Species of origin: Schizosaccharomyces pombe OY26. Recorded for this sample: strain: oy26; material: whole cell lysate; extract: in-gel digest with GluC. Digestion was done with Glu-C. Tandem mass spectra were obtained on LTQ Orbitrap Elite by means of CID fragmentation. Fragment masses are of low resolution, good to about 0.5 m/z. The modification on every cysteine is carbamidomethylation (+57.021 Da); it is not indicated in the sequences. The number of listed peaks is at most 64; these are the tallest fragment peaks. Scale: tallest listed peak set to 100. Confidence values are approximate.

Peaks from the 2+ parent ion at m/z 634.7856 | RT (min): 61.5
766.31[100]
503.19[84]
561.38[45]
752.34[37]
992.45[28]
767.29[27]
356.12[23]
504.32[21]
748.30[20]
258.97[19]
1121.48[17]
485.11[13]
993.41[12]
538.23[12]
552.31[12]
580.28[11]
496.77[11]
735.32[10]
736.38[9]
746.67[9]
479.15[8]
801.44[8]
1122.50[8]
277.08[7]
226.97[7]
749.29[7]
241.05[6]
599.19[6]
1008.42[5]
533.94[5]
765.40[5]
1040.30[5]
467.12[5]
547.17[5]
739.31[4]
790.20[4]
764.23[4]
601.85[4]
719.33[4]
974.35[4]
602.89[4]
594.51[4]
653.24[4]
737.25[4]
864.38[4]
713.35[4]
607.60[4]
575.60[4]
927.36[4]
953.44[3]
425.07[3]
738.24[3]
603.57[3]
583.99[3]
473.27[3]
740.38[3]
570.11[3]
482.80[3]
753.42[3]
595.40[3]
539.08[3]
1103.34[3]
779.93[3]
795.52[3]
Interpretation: IDIHTGEPEEE
Reliability: 0.99
Formula: C53H81N13O23; Calculated monoisotopic mass: 1267.5568 Da; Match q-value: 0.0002; From protein: Probable coatomer subunit gamma (sec21, P87140); Residues: 766-776; Protein's organism: Schizosaccharomyces pombe; Order taken from the database: I1-I3, G6-E7, P8-E9
Peak identities:
m/z 277.08: y2
m/z 503.19: y4
m/z 790.20: y7
m/z 927.36: y8
m/z 479.15: b4
m/z 580.28: b5
m/z 766.31: b7
m/z 992.45: b9
m/z 496.77: b9^2
m/z 1121.48: b10
m/z 561.38: b10^2
m/z 485.11: y4-18
m/z 748.30: b7-18
m/z 974.35: b9-18
m/z 552.31: a5 or b10-18^2
m/z 504.32: y4 isotope
m/z 749.29: b7-18 isotope
m/z 767.29: b7 isotope
m/z 993.41: b9 isotope
m/z 1122.50: b10 isotope